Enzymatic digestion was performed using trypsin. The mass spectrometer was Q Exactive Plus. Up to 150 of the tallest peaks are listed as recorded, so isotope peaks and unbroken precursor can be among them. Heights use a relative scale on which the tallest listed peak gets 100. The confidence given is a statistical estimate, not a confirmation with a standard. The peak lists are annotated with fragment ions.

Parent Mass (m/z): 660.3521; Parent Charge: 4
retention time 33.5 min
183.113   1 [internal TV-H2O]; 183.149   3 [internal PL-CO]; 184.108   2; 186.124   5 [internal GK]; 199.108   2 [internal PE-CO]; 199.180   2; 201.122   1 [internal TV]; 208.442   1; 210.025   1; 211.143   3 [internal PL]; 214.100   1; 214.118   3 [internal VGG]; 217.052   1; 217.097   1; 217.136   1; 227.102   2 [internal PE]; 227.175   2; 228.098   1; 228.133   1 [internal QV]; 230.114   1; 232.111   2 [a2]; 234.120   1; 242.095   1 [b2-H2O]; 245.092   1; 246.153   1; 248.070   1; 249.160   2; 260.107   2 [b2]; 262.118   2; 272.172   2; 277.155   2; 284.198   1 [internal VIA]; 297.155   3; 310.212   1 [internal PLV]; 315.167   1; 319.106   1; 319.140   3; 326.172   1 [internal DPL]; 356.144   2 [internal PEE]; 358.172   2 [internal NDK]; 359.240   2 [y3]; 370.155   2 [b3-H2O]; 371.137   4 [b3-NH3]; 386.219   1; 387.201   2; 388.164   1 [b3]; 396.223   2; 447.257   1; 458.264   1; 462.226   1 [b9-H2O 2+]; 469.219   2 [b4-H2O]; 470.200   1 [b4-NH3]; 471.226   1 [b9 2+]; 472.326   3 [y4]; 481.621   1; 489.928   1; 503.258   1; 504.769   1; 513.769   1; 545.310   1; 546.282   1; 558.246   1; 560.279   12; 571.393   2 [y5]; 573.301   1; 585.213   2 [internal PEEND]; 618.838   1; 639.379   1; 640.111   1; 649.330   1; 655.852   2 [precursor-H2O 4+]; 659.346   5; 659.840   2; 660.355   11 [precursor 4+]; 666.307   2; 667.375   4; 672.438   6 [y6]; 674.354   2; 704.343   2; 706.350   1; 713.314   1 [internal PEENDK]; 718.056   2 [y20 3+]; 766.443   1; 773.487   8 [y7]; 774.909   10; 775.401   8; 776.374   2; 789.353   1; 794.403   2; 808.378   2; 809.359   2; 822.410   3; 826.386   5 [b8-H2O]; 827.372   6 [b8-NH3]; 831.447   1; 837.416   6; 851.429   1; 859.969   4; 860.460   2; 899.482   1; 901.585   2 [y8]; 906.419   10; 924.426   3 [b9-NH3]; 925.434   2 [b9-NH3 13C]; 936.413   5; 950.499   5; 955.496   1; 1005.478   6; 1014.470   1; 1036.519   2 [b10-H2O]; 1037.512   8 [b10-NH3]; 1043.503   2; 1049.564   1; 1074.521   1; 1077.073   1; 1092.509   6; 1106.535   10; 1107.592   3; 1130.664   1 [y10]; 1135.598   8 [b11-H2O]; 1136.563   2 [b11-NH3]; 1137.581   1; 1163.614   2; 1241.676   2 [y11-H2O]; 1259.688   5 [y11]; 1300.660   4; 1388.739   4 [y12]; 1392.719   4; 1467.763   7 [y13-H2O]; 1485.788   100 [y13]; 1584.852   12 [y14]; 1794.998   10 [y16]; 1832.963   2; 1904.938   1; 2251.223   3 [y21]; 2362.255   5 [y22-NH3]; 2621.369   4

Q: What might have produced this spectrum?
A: QMQVGGKDPLVPEENDKTTVIALR [0.99]